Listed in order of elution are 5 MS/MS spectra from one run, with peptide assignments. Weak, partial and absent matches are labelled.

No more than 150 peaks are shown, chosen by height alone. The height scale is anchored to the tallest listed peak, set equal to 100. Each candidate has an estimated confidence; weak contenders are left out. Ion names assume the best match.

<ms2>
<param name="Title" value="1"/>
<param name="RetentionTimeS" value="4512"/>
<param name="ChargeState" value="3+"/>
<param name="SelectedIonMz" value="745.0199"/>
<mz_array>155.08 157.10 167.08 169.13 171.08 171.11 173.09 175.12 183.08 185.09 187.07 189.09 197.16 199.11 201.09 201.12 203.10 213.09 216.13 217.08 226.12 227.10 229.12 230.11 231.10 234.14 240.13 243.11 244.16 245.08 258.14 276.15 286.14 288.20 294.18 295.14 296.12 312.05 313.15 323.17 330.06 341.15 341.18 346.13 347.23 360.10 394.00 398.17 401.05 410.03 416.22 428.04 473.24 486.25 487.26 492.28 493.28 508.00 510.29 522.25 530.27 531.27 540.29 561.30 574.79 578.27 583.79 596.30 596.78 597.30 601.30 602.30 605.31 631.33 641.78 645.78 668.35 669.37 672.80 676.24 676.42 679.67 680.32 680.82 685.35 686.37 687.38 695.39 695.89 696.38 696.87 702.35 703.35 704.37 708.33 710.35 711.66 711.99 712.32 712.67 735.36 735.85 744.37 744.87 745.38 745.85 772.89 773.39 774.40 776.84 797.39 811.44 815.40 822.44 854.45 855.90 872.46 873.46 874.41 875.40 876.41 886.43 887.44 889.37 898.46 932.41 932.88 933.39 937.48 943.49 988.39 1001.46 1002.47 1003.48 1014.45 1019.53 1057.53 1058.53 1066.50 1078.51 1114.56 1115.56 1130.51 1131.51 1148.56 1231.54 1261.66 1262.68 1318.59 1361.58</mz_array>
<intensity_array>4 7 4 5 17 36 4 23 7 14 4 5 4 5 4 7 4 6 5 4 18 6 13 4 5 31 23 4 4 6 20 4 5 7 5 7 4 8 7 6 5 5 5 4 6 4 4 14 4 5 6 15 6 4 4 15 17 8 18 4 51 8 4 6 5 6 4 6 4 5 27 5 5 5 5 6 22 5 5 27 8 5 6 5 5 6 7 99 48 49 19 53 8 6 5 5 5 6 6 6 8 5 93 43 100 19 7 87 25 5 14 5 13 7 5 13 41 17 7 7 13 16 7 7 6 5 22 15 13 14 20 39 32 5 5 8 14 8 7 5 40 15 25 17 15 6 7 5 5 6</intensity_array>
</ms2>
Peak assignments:
175.12  y_1
226.12  internal PAG
230.11  internal TAG
243.11  internal GGGA
286.14  internal SPT
398.17  b_4-18
416.22  y_4
473.24  y_5
530.27  y_6
531.27  y_6 isotope
596.78  b_14-98^2
601.30  y_7
602.30  y_7 isotope
605.31  y_15-18^2
645.78  b_14^2
702.35  y_8
703.35  y_8 isotope
773.39  y_9
774.40  y_9 isotope
854.45  y_10-18
872.46  y_10
873.46  y_10 isotope
943.49  y_11
988.39  b_10-18
1057.53  y_13
1058.53  y_13 isotope
1078.51  b_12-98
1114.56  y_14
1115.56  y_14 isotope
1361.58  b_15
Proposed peptides:
  RN(+0.98)GSPTPAGS(+79.97)LGGGAVATAGGPGSR (possible)
  RNGS(+79.97)PTPAGSLGGGAVATAGGPGSR via the M+1 peak (unlikely)
  RNGSPT(+79.97)PAGSLGGGAVATAGGPGSR via the M+1 peak (unlikely)
  RNGSPTPAGS(+79.97)LGGGAVATAGGPGSR via the M+1 peak (unlikely)

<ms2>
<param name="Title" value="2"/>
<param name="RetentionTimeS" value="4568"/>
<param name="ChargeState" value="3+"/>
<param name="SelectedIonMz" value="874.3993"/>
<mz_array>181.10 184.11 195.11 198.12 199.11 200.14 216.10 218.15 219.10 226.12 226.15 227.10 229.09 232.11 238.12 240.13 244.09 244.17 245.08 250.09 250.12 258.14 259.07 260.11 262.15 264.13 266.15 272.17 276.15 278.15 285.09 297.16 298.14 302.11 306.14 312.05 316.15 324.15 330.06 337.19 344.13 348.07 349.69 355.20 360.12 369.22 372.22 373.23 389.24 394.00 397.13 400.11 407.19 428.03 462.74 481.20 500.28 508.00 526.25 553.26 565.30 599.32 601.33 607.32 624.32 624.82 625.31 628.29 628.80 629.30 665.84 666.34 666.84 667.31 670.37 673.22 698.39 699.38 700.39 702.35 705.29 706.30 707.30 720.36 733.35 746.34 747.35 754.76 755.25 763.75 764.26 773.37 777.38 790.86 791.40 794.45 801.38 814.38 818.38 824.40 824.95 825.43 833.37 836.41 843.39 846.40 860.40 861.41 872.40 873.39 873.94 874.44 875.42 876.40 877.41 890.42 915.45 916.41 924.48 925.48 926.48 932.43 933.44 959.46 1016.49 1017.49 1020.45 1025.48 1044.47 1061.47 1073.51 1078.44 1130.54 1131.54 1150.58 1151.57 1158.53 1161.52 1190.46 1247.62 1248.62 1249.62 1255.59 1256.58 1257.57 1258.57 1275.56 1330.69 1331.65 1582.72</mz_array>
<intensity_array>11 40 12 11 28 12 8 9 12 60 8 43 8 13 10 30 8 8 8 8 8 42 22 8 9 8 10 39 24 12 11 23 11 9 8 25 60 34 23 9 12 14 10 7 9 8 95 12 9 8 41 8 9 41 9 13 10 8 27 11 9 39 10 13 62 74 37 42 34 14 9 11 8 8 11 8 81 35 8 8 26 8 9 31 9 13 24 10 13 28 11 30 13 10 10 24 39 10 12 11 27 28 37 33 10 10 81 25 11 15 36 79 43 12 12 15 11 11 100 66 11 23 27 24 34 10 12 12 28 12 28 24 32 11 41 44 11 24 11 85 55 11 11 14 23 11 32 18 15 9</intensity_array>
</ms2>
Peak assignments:
226.12  internal GAP
258.14  y_2-17
297.16  internal APQ
306.14  internal PPE-18
324.15  internal PPE
344.13  b_3-18
349.69  y_7^2
355.20  y_3-17
372.22  y_3
373.23  y_3 isotope
462.74  y_9^2
481.20  b_9-98^2
500.28  y_5
553.26  internal PEPTGA
601.33  y_6
624.32  y_12^2
624.82  y_12^2 isotope
625.31  y_12^2 2nd isotope
665.84  y_13-18^2
666.34  y_13-18^2 isotope
666.84  y_13-18^2 2nd isotope
698.39  y_7
924.48  y_9
925.48  y_9 isotope
926.48  y_9 2nd isotope
1061.47  b_19^2
1130.54  y_21^2
1150.58  y_11
1247.62  y_12
1248.62  y_12 isotope
1249.62  y_12 2nd isotope
1330.69  y_13-18
1331.65  y_13-17
Proposed peptides:
  Q(+0.98)MTS(+79.97)DSAEKTITPPEPEPTGAPQK (unlikely)
  QMTSDS(+79.97)AEKTITPPEPEPTGAPQK via the M+1 peak (unlikely)
  QMTS(+79.97)DSAEKTITPPEPEPTGAPQK via the M+1 peak (unlikely)
  QMTSDSAEKTIT(+79.97)PPEPEPTGAPQK via the M+1 peak (unlikely)

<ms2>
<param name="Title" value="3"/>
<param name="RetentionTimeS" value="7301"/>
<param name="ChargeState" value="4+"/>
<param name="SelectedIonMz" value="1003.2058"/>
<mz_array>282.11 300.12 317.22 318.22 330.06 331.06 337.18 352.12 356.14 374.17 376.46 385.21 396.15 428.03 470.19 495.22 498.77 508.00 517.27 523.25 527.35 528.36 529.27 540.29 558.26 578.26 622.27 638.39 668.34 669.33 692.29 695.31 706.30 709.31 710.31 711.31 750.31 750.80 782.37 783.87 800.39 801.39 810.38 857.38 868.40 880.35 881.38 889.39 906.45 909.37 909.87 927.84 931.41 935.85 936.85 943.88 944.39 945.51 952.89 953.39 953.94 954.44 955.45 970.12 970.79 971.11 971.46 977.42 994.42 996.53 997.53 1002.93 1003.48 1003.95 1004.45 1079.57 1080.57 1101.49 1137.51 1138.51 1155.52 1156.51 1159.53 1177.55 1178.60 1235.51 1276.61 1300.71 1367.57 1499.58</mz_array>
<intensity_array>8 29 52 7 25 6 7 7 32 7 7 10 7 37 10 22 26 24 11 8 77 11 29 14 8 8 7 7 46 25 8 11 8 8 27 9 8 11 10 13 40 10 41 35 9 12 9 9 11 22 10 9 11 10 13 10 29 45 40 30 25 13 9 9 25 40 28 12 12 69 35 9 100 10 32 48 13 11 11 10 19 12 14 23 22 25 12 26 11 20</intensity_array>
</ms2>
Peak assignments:
282.11  internal DSP-18
300.12  internal DSP
317.22  y_3
318.22  y_3 isotope
385.21  internal SPLS
396.15  b_3
470.19  internal PDEQ
495.22  b_4
498.77  y_9^2
527.35  y_5
528.36  y_5 isotope
540.29  y_10-98^2
622.27  b_10^2
638.39  y_6-17
692.29  b_6-18
710.31  b_6
711.31  b_6 isotope
857.38  b_7
909.37  b_16^2
909.87  b_16^2 isotope
943.88  b_17-18^2
944.39  b_17-17^2
952.89  b_17^2
953.39  b_17^2 isotope
996.53  y_9
997.53  y_9 isotope
1079.57  y_10-98
1101.49  b_20^2
1159.53  y_10-18
1177.55  y_10
1276.61  y_11
Proposed peptides:
  HEEVSQFKEEGDASEDSPLSSASSQAVT(+79.97)PDEQPILGK via the M+1 peak (likely)
  HEEVSQFKEEGDASEDSPLSSASSQ(+0.98)AVT(+79.97)PDEQPILGK (unlikely)
The 1 Da shift has two readings: isotope or deamidation.

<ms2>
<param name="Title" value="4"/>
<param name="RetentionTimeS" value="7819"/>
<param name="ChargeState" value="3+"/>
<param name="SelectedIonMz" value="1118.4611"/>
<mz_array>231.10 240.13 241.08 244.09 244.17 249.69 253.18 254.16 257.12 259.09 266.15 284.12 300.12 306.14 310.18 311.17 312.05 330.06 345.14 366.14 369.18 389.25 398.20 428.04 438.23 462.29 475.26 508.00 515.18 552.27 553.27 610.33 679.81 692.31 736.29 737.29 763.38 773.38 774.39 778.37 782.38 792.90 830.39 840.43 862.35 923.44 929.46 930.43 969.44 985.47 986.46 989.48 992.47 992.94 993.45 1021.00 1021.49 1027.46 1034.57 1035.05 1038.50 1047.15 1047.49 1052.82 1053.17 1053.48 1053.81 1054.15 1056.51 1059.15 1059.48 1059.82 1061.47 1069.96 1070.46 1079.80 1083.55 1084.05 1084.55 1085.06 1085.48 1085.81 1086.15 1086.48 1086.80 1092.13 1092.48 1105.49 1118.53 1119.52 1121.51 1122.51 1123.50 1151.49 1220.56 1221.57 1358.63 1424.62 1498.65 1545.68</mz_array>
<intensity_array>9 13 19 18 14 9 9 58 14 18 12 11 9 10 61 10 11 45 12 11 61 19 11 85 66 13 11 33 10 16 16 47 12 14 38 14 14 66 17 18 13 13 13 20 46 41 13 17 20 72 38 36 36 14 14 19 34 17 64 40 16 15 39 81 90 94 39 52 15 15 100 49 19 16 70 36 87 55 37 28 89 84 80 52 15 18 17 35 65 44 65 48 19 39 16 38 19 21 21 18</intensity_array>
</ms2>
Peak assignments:
254.16  b_2
284.12  internal PDA
310.18  y_2
369.18  b_3
438.23  y_4
552.27  y_5
553.27  y_5 isotope
610.33  b_5
692.31  b_12-98^2
773.38  b_6
774.39  b_6 isotope
923.44  y_8
985.47  b_8
992.47  y_9-98
1038.50  b_9-18
1056.51  b_9
1085.48  prec-98^3
1085.81  prec-98^3 isotope
1086.15  prec-98^3 2nd isotope
1086.48  prec-98^3 3rd isotope
1121.51  y_10-98
1220.56  y_11-98
1221.57  y_11-98 isotope
1498.65  b_13-98
1545.68  y_14-98
Proposed peptides:
  RPDIQYPDAT(+79.97)DEDITSHVES(+79.97)EELNGAYK via the M+1 peak (probable)
Order not shown by the fragments: R1-P2, I4-Q5, P7-D8, T10-S20, E21-L23, G25-A26, Y27-K28

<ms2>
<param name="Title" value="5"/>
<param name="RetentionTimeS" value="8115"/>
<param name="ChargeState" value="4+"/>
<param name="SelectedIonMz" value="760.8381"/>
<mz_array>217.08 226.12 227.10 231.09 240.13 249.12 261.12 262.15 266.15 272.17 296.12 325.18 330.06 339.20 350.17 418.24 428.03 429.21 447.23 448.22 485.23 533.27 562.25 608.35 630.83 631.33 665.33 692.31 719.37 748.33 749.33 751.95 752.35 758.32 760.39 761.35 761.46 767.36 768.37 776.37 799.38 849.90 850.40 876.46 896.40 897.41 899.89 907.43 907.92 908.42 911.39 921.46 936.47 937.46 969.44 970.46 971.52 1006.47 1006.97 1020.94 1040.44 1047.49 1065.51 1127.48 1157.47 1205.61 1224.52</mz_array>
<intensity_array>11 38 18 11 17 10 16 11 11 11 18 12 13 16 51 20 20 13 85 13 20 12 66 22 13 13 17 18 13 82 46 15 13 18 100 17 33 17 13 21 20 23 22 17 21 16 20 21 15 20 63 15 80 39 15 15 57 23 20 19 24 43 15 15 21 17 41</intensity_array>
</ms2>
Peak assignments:
262.15  y_2
447.23  y_4
562.25  y_5
748.33  y_6
749.33  y_6 isotope
899.89  b_17-17^2
908.42  b_17^2
911.39  y_7
1040.44  y_8
1127.48  y_9
1224.52  y_10
Proposed peptides:
  GS(+79.97)HSLNDLLDRPGNSTAPSEYWDGQSR via the M+1 peak (possible)
  GSHS(+79.97)LNDLLDRPGNSTAPSEYWDGQSR via the M+1 peak (unlikely)
These differ only in where the modification sits.

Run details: Organisms in this study: Macaca mulatta and Rattus norvegicus. The study develops an antibody-free, single-shot LC-MS/MS method to profile phosphorylation across the whole heat-stable tau protein, first in young versus aged rat frontal cortex and then in rhesus macaque prefrontal cortex. Macaques of different ages, young (<18 years) and aged (>18 years), including an aged animal with known low tau phosphorylation, were analysed. Each sample was run as total lysate and after TiO2 phosphopeptide enrichment, using either DTT or TCEP reduction. Heat-stable (boiled, high salt, beta-mercaptoethanol) brain lysate; DTT or TCEP reduction, iodoacetamide alkylation, trypsin digestion, C18 desalting; total or TiO2-enriched phosphopeptides; nanoAcquity C18 140 min gradient, Q Exactive Plus, top-20 DDA HCD. Experimental condition: material: dorsolateral prefrontal cortex; time: 28.6 years of age; age group: aged; extract: heat-stable fraction, TiO2 phosphopeptide enrichment. The digestion used trypsin.